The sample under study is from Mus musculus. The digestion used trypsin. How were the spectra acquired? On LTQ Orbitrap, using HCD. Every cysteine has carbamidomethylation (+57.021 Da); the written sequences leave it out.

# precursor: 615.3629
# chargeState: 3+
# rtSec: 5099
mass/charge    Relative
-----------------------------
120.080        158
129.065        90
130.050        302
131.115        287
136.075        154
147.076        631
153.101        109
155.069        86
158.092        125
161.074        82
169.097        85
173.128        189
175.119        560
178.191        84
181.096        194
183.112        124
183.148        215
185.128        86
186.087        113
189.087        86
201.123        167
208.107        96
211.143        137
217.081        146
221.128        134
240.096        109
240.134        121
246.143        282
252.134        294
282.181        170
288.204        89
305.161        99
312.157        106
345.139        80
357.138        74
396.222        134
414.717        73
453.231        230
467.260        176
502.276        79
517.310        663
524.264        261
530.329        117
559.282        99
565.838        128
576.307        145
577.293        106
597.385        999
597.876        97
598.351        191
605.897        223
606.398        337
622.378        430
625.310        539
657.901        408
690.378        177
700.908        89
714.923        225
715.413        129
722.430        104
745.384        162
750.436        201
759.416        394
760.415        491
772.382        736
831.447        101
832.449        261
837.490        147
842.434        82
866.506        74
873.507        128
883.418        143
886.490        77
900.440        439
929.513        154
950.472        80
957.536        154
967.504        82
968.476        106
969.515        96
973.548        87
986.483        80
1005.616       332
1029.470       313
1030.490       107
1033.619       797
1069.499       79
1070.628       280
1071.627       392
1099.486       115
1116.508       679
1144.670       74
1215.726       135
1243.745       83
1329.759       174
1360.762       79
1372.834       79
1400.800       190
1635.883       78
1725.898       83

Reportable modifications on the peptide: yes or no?
Yep: dimethylation on the N-terminus.

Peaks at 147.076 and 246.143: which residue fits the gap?
gap=99.067; residue=valine (V); residue mass=99.068

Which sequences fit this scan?
[Dimethyl]-ATLAQRPAPVPLANAVVQ
Estimated confidence: 90%

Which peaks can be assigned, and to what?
[(129.065, "y1-H2O"), (130.050, "y1-NH3"), (147.076, "y1"), (173.128, "a2"), (183.112, "b2-H2O"), (201.123, "b2"), (246.143, "y2"), (282.181, "internal-PLA"), (396.222, "internal-PLAN"), (467.260, "internal-PLANA"), (517.310, "b10 2+"), (565.838, "b11 2+"), (622.378, "b12 2+"), (657.901, "b13 2+"), (714.923, "b14 2+"), (750.436, "b15 2+"), (837.490, "b8"), (1005.616, "a10"), (1033.619, "b10"), (1243.745, "b12")]

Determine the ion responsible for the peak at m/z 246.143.
The peak at m/z 246.143 is assigned to y2, which represents the last 2 residues (VQ), charge 1+.